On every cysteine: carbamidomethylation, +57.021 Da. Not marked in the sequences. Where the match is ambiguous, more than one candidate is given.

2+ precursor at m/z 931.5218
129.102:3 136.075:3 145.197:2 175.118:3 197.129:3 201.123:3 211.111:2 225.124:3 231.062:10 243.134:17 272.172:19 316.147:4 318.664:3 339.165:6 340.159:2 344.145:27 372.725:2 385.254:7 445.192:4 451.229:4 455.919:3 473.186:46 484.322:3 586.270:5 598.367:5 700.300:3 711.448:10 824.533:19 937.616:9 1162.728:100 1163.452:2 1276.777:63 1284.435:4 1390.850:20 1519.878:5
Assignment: DDIEINPQLLINVLPR
Certainty: near certain, 99%
Calculated monoisotopic mass: 1861.0309 Da | Backbone bonds with an ion: 13 of 15 | Source protein: Multifunctional methyltransferase subunit trm112 (SMACR_07539, A0A8S8ZYE2)
Fragment assignments:
* 1162.728 = y10
* 1276.777 = y11
* 473.186 = b4
* 344.145 = b3
* 272.172 = y2
* 824.533 = y7
* 243.134 = internal IE
* 711.448 = y6
* 231.062 = b2
* 937.616 = y8
* 385.254 = y3
* 598.367 = y5
* 586.270 = b5
* 445.192 = a4
* 316.147 = a3
* 175.118 = y1
* 484.322 = y4
* 225.124 = internal IE-H2O
* 340.159 = internal NPQ

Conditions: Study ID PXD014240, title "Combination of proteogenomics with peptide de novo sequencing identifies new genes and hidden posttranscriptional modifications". Sample from Sordaria macrospora. Sample details: strain: R19027 (wild type); genotype: wild type; genome: PRJNA391581; material: mycelium; time: 7 days; medium: BMM liquid medium; method: trypsin digestion, pH 8. Enzyme used for proteolysis: trypsin.